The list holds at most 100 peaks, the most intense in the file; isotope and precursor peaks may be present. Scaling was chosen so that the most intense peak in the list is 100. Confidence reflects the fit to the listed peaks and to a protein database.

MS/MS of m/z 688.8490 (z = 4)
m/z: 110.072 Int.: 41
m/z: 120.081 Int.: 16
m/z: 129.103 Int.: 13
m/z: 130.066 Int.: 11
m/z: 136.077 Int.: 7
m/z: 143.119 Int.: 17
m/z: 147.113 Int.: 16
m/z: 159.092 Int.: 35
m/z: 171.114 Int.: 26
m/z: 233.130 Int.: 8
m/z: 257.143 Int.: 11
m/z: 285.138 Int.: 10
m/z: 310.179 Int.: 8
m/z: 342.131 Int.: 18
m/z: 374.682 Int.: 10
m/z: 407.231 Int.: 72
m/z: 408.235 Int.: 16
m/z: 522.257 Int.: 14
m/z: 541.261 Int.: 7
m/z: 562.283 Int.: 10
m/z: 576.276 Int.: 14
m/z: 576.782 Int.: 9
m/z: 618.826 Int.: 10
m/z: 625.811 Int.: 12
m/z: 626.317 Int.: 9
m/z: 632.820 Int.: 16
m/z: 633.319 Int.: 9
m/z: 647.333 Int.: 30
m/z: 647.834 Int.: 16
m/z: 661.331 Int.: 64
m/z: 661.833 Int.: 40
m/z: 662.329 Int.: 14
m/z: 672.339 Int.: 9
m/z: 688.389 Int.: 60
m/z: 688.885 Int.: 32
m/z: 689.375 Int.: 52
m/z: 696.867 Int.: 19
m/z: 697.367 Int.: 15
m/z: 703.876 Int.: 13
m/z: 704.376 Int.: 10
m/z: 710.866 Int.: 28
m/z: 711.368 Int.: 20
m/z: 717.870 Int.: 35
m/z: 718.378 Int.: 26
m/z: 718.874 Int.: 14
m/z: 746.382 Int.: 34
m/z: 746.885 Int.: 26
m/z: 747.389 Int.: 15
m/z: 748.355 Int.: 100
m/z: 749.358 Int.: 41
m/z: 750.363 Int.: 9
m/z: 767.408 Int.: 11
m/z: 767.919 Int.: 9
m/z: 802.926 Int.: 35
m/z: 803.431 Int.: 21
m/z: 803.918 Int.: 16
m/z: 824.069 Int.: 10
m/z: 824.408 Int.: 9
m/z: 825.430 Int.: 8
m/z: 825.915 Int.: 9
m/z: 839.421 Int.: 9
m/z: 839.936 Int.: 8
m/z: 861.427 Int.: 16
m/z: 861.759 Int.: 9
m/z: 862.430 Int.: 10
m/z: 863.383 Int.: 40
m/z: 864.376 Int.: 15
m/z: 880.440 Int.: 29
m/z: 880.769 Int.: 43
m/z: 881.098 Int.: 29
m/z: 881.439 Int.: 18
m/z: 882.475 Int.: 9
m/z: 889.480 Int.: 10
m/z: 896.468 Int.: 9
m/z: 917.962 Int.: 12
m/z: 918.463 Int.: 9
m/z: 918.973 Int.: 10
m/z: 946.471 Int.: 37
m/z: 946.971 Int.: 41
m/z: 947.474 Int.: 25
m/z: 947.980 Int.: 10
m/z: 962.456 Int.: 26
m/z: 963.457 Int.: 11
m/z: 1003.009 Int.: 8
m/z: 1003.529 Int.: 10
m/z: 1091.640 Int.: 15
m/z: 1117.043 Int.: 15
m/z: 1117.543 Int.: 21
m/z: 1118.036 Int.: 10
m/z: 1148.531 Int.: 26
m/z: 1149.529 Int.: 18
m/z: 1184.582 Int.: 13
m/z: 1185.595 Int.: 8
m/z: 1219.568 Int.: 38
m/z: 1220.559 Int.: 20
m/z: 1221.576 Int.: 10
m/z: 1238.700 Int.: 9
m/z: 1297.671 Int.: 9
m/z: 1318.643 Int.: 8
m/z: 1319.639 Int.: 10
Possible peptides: {"IGLAEEIRHMFHVAWVDPEDPYK": 0.99}
Modifications: none | Explained intensity: 49% | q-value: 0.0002 | Protein: Acetyl-CoA carboxylase 1 (ACACA, Q13085) | Species: Homo sapiens | Observed mass: 2751.367 Da | Residues whose order the peaks leave open: L3-F11, P18-E19
Peak labels: H immonium (110.07); F immonium (120.08); y1-H2O (129.10); Y immonium (136.08); a2 (143.12); y1 (147.11); W immonium (159.09); b2 (171.11); int FH-CO (257.14); int FH (285.14); y2 (310.18); int DPE (342.13); y6++ (374.68); y3 (407.23); y3 iso1 (408.24); y4 (522.26); b12++ (717.87); b12++ iso1 (718.38); b12++ iso2 (718.87); y6 (748.36); y6 iso1 (749.36); y6 iso2 (750.36); b13++ (767.41); b14++ (802.93); b14++ iso1 (803.43); y21+++ (861.43); y21+++ iso1 (861.76); y7 (863.38); y22+++ (880.44); y22+++ iso1 (880.77); y22+++ iso2 (881.10); y22+++ iso3 (881.44); y8 (962.46); y8 iso1 (963.46); b17++ (1003.01); y9 (1148.53); y9 iso1 (1149.53); y10 (1219.57); b11 (1297.67); y11 (1318.64); y11 iso1 (1319.64)

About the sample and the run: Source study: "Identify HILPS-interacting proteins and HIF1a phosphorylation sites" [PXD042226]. The sample is from Homo sapiens. Conditions of this sample: material: RNA pull-down eluate; treatment: bait: biotinylated sense HILPS RNA. Digestion: trypsin. Mass spectrometer Q Exactive, fragmentation HCD.